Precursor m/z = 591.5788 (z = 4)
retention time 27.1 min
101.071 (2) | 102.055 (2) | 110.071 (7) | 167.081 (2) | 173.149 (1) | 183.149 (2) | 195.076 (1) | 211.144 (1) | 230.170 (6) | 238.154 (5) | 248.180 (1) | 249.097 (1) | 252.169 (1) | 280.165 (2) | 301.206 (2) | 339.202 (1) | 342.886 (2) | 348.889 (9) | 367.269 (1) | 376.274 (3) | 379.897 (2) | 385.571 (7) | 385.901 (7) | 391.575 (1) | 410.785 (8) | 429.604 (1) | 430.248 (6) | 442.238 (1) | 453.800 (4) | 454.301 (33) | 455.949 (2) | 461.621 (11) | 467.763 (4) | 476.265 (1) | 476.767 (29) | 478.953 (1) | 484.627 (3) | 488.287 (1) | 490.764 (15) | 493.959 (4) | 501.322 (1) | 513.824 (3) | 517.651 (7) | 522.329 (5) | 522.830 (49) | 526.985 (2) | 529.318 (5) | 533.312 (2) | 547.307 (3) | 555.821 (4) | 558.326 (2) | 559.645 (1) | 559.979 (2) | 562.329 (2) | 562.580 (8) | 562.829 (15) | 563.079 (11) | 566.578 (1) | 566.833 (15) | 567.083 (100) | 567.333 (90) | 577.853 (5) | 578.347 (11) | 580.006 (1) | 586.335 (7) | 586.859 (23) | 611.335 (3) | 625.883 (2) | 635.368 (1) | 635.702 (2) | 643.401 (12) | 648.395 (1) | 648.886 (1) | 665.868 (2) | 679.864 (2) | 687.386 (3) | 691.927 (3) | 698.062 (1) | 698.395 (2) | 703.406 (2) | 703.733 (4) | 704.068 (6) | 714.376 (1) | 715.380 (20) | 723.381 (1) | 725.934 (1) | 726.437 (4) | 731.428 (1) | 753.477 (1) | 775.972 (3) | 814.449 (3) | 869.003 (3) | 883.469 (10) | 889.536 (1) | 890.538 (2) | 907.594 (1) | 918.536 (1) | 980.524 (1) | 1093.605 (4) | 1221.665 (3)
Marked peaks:
- 376.27: y1 +K[+229.1629]
- 367.27: y2++ +K[+229.1629]
- 410.79: y3++ +S
- 907.59: y4 +S
- 454.30: y4++
- 522.83: y5++ +H
- 348.89: y5+++
- 586.86: y6++ +Q
- 391.58: y6+++
- 643.40: y7++ +L
- 691.93: y8++ +P
- 461.62: y8+++
- 301.21: b1 +[+229.1629]-A
- 430.25: b2 +E
- 529.32: b3 +V
- 586.34: b4 +G
- 715.38: b5 +E
- 814.45: b6 +V
- 513.82: y5-H2O++
- 577.85: y6-H2O++
- 578.35: y6-NH3++
- 726.44: y9-H3PO4++
- 775.97: y10-H3PO4++
- 869.00: y12-H3PO4++
- 918.54: y13-H3PO4++
- 883.47: b7-H3PO4
- 980.52: b8-H3PO4
- 1093.61: b9-H3PO4
- 1221.67: b10-H3PO4
- 679.86: b11-H3PO4++
- 723.38: b12-H3PO4++
- 501.32: a3
- 687.39: a5
- 567.08: p-H3PO4++++
- 183.15: int. PL-CO
- 211.14: int. PL
- 339.20: int. PLQ
- 101.07: Q immonium
- 102.06: E immonium
- 110.07: H immonium
- 230.17: whole tag
- 567.33: p-H3PO4++++ M+1
Ranking:
1) [+229.1629]-AEVGEVS[+79.9663]PLQHSSK[+229.1629]K[+229.1629] (very strong)
Modified residues: a TMT 6/10/11-plex tag on the N-terminus, phosphorylation on S7, a TMT 6/10/11-plex tag on K14 and a TMT 6/10/11-plex tag on K15; Formula: C92[13C]12H175N23[15N]3O33P; Calculated mass: 2362.2866 Da; Precursor mass error: -0.2 ppm; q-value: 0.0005; From protein: Heterogeneous nuclear ribonucleoproteins C1/C2 isoform X1 (hnrnpc, A0AB32TXW0); Protein's organism: Danio rerio; Measured neutral mass: 2362.286 Da; Order not shown by the fragments: none

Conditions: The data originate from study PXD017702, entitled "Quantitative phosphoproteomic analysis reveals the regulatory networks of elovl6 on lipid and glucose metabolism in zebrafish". The specimen is from Danio rerio. Conditions of this sample: material: liver; extract: IMAC phosphopeptide enrichment; tmt mix: wild type and elovl6 knockout livers. Digestion: trypsin. Setup: Q Exactive Plus, HCD.